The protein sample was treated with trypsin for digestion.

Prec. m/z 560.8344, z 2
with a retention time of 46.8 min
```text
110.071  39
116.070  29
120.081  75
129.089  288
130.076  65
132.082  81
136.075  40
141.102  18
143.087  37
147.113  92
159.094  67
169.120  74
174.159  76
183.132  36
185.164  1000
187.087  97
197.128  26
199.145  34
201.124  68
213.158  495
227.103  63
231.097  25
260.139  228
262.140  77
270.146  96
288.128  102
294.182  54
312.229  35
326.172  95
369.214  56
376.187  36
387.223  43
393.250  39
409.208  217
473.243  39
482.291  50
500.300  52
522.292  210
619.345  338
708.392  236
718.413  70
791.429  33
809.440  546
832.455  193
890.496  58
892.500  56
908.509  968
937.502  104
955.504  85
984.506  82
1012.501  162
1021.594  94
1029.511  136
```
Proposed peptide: VIVTSVLFDK - very strong, 99%
Modified residues: none; Molecular formula: C53H89N11O15; Precursor error: +0.3 ppm; Explained intensity: 58%; Cleavages seen: 8 of 9; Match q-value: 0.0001; Residues whose order the peaks leave open: S5-V6
Matched peaks: {"185.164": "a(2)", "908.509": "y(8)", "809.440": "y(7)", "213.158": "b(2)", "708.392": "y(6)", "409.208": "y(3)", "522.292": "y(4)", "1021.594": "y(9)", "147.113": "y(1)", "262.140": "y(2)", "120.081": "immonium F", "201.124": "int. VT", "890.496": "y(8)-18", "387.223": "int. VTSV", "376.187": "int. LFD", "312.229": "b(3)", "791.429": "y(7)-18"}